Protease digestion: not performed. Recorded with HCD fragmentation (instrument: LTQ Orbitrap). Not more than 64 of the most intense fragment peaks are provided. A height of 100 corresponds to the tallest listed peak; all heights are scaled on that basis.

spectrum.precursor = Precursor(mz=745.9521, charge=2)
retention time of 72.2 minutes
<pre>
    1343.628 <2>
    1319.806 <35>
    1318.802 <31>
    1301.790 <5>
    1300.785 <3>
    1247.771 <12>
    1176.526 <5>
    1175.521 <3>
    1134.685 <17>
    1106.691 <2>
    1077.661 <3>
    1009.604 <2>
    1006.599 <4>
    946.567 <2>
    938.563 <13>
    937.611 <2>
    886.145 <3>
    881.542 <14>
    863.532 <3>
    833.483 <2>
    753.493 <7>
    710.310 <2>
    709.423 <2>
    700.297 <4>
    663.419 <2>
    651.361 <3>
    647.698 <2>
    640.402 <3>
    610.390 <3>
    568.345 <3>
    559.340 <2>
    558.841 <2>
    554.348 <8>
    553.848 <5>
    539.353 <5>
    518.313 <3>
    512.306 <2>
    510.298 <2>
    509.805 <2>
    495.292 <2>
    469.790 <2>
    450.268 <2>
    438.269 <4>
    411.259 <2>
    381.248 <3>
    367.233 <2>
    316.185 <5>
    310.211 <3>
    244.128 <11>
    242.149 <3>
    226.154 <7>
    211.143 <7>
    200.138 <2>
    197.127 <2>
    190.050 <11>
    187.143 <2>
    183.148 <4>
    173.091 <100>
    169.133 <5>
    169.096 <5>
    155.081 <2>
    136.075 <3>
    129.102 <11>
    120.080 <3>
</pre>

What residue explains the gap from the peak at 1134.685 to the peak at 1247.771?
They sit 113.086 apart, and that matches leucine or isoleucine (L/I) (residue mass 113.084).

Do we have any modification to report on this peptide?
None to report.

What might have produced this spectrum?
KPSLLTLQGPVLAPG
Reliability: firm, 99%
Could also be: nothing close

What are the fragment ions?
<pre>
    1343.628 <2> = ?
    1319.806 <35> = b13 iso1
    1318.802 <31> = b13
    1301.790 <5> = b13-NH3
    1300.785 <3> = b13-H2O
    1247.771 <12> = b12
    1176.526 <5> = ?
    1175.521 <3> = ?
    1134.685 <17> = b11
    1106.691 <2> = a11
    1077.661 <3> = ?
    1009.604 <2> = ?
    1006.599 <4> = ?
    946.567 <2> = ?
    938.563 <13> = b9
    937.611 <2> = ?
    886.145 <3> = ?
    881.542 <14> = b8
    863.532 <3> = b8-H2O
    833.483 <2> = ?
    753.493 <7> = b7
    710.310 <2> = ?
    709.423 <2> = ?
    700.297 <4> = ?
    663.419 <2> = ?
    651.361 <3> = ?
    647.698 <2> = ?
    640.402 <3> = b6
    610.390 <3> = ?
    568.345 <3> = ?
    559.340 <2> = b11-H2O^2+ iso1
    558.841 <2> = b11-H2O^2+
    554.348 <8> = ?
    553.848 <5> = ?
    539.353 <5> = b5
    518.313 <3> = b10^2+
    512.306 <2> = PSLLT internal
    510.298 <2> = b10-NH3^2+ iso1
    509.805 <2> = b10-NH3^2+
    495.292 <2> = ?
    469.790 <2> = b9^2+
    450.268 <2> = ?
    438.269 <4> = ?
    411.259 <2> = PSLL internal
    381.248 <3> = PVLA internal
    367.233 <2> = GPVL internal
    316.185 <5> = ?
    310.211 <3> = PVL internal
    244.128 <11> = y3
    242.149 <3> = LQ internal
    226.154 <7> = b2
    211.143 <7> = ?
    200.138 <2> = ?
    197.127 <2> = PV internal
    190.050 <11> = ?
    187.143 <2> = ?
    183.148 <4> = ?
    173.091 <100> = y2
    169.133 <5> = PV-CO internal
    169.096 <5> = AP internal
    155.081 <2> = y2-H2O
    136.075 <3> = ?
    129.102 <11> = ?
    120.080 <3> = ?
</pre>

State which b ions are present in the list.
b2, b5, b6, b7, b8, b9, b10, b11, b12 and b13.

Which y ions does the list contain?
y2 and y3.

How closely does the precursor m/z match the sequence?
Calculation gives m/z 745.9507, hence an error of +1.9 ppm.

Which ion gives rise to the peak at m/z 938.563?
The annotation at m/z 938.563 is b9, which stands for the first 9 residues (KPSLLTLQG), charge 1+.